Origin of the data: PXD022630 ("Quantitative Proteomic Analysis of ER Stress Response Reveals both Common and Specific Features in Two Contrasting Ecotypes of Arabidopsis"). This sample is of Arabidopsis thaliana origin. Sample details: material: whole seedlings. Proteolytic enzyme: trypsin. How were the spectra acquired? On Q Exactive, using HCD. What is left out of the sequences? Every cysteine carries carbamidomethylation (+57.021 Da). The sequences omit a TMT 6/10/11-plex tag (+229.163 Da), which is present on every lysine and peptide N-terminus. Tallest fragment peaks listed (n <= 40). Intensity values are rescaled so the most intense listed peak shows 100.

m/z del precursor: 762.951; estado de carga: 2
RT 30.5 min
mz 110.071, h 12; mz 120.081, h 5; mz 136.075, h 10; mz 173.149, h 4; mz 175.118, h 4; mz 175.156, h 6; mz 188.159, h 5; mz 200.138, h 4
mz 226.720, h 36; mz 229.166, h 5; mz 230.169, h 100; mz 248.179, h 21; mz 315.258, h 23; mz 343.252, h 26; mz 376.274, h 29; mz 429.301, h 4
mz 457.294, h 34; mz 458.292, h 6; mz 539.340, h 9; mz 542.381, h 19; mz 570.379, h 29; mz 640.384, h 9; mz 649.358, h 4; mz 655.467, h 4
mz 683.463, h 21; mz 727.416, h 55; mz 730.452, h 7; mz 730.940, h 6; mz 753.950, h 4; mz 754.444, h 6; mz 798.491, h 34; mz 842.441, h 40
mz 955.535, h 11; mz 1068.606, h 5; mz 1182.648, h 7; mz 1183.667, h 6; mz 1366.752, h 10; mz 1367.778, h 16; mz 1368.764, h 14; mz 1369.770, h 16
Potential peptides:
1. LNLIDSTYK (high)
Elemental formula: C64[13C]8H119N13[15N]2O20
Backbone bonds with an ion: 8 of 8
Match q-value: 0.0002
From protein: ATP synthase subunit b, chloroplastic (atpF, A0A8F5Z9Q2)
Organism: Arabidopsis thaliana
Precursor neutral mass: 1523.887 Da
Residues whose order the peaks leave open: none
Annotation: imm(Y) 136.075 | whole tag 230.169 | a(1) 315.258 | b(1) 343.252 | y(1) 376.274 | a(2) 429.301 | b(2) 457.294 | b(2) M+1 458.292 | y(2) 539.340 | a(3) 542.381 | b(3) 570.379 | y(3) 640.384 | a(4) 655.467 | b(4) 683.463 | y(4) 727.416 | prec-H2O^2 753.950 | prec-NH3^2 754.444 | b(5) 798.491 | y(5) 842.441 | y(6) 955.535 | y(7) 1068.606 | y(8) 1182.648 | y(8) M+1 1183.667